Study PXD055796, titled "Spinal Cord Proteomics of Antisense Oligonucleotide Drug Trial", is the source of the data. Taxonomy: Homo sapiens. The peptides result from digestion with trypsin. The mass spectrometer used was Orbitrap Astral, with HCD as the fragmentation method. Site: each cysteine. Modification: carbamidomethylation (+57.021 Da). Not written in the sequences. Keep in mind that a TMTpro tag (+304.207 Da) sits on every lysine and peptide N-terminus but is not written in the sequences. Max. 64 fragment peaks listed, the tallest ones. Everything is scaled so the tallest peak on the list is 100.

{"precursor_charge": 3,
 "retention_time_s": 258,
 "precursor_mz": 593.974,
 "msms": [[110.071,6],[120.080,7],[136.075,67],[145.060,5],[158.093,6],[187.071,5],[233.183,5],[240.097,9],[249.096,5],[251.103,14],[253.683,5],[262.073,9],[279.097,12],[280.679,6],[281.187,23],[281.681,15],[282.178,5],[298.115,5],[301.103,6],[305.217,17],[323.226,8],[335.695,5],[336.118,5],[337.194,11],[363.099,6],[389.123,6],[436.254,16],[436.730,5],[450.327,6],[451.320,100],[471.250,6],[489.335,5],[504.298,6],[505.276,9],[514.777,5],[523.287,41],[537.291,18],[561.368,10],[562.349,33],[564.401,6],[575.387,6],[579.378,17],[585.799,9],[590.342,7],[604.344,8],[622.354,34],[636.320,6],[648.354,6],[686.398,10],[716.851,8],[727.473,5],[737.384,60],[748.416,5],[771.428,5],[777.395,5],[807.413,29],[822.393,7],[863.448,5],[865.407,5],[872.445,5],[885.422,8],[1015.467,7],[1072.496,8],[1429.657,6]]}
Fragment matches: 451.320 -> y1; 136.075 -> immonium Y; 737.384 -> b4; 523.287 -> b2; 622.354 -> b3; 562.349 -> y2-NH3; 305.217 -> whole tag; 579.378 -> y2; 436.254 -> b1; 281.681 -> y2-NH3(2+); 251.103 -> internal-DY-CO; 279.097 -> internal-DY; 561.368 -> y2-H2O; 505.276 -> b2-H2O; 604.344 -> b3-H2O; 1072.496 -> b7; 1015.467 -> b6; 748.416 -> y4-NH3; 863.448 -> y5-NH3; 187.071 -> internal-GE; 336.118 -> internal-YN[Deamidated]G
Candidate sequences: {"MSVDYN[Deamidated]GEQK": 0.95}
Mods: deamidation on N6
Theoretical neutral mass: 1778.9006 Da
Backbone bonds with an ion: 8 of 9
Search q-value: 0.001
From protein: Inactive phospholipase C-like protein 1 (PLCL1, Q15111)
Residues: 568-577